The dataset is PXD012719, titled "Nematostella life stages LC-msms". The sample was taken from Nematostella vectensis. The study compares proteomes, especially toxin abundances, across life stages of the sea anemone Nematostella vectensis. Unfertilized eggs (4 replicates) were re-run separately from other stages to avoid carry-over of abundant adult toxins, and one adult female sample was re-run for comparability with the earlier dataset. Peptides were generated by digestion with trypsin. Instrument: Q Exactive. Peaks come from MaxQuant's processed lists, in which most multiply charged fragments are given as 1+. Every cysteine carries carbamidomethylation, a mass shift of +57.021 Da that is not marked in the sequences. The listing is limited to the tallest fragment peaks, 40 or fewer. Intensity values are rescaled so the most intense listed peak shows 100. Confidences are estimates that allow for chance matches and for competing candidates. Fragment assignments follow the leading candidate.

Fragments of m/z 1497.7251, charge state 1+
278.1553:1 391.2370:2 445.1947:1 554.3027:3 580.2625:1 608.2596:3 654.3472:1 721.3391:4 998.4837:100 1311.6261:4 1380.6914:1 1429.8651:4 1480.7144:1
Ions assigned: {"y6": 654.3472, "y11": 1311.6261, "parent-NH3": 1480.7144}
Rank 1: SVPYYSFGLSYSK
Certainty: uncertain, 60%
Alternative assignments: another sequence or form (uncertain, 40%)